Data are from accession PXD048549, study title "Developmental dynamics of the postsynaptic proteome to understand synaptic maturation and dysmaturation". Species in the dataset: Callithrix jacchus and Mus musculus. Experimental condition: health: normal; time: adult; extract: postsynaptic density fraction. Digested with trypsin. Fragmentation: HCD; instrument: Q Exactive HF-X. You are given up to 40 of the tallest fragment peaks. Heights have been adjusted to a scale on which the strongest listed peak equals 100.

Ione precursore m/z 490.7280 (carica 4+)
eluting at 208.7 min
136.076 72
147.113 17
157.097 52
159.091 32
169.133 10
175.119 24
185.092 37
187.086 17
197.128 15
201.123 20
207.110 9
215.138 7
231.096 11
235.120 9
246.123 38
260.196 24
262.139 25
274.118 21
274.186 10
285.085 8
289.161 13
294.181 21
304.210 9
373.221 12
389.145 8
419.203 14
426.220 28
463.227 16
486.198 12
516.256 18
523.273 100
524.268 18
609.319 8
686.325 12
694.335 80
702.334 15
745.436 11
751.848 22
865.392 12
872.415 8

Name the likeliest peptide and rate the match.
{"SPSWDPFRDWYPHNR": "firm, 99%"}

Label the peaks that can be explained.
175.119 -> y1 +R, 289.161 -> y2 +N, 426.220 -> y3 +H, 523.273 -> y4 +P, 262.139 -> y4^2, 872.415 -> y6 +WY, 694.335 -> y10^2, 463.227 -> y10^3, 751.848 -> y11^2 +D, 185.092 -> b2 +SP, 157.097 -> a2, 235.120 -> internal PH, 246.123 -> internal SW-28, 274.118 -> internal SW, 389.145 -> internal SWD, 419.203 -> internal FRD, 486.198 -> internal PSWD, 516.256 -> internal DPFR, 702.334 -> internal PFRDW, 865.392 -> internal PFRDWY, 136.076 -> Y immonium, 159.091 -> W immonium

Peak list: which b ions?
b2.

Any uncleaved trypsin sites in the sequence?
1, after R8.